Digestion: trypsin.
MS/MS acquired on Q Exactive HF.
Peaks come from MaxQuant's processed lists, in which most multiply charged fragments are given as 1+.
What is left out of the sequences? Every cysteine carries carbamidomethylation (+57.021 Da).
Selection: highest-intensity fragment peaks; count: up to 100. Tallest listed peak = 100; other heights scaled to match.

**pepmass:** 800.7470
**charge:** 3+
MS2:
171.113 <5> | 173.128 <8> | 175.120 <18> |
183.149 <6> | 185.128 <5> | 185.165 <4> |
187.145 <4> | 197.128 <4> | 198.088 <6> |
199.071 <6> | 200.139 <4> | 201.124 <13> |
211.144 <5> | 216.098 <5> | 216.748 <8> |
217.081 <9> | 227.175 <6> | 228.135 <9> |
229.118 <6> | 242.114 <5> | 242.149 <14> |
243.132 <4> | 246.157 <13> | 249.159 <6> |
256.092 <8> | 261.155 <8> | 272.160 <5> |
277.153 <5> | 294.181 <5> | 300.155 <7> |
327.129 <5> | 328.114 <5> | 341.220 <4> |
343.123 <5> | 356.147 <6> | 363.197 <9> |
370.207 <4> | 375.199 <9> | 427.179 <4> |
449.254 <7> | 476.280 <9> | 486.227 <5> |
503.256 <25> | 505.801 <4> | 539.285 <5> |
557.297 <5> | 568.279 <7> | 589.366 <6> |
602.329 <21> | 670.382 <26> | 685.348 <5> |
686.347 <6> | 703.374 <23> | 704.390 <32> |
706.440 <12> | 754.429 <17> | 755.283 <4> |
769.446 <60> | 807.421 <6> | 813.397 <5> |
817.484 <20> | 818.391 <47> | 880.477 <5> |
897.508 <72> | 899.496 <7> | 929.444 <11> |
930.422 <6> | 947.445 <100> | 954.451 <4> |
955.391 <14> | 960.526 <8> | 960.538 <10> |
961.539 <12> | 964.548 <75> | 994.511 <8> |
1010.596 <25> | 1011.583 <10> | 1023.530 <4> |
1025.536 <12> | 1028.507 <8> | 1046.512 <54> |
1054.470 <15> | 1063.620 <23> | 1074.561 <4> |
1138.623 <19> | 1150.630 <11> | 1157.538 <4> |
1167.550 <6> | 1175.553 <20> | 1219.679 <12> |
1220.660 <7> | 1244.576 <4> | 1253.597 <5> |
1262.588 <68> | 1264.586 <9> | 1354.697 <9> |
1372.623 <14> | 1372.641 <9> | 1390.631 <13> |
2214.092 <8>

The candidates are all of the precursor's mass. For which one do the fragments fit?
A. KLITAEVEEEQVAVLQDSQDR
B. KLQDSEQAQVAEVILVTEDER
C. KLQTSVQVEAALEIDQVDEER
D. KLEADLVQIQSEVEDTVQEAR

(D)
Ion types: b and y; matched: 1 for A, 2 for B, 1 for C and 20 for D.

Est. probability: 0.99
Peak labels: int. TV-CO = 173.128; y1+ = 175.120; int. QS-H2O = 198.088; int. SE-H2O = 199.071; int. VQ-CO = 200.139; int. TV = 201.124; int. QS = 216.098; int. SE = 217.081; int. VQ = 228.135; int. DL = 229.118; int. QI = 242.149; int. LE = 243.132; y2+ = 246.157; int. ADL = 300.155; int. LVQ = 341.220; int. QIQ = 370.207; y3+ = 375.199; b8++ = 449.254; y4-NH3+ = 486.227; y4+ = 503.256; b9++ = 505.801; b5-H2O+ = 539.285; b5+ = 557.297; y5+ = 602.329; b6+ = 670.382; y6-NH3+ = 686.347; y6+ = 703.374; b7+ = 769.446; y7+ = 818.391; b8-NH3+ = 880.477; b8+ = 897.508; y8-H2O+ = 929.444; y8-NH3+ = 930.422; y8+ = 947.445; b9+ = 1010.596; y9-H2O+ = 1028.507; y9+ = 1046.512; y10-H2O+ = 1157.538; y10+ = 1175.553; y11-H2O+ = 1244.576; y11+ = 1262.588; b12+ = 1354.697; y12-H2O+ = 1372.641; y12+ = 1390.631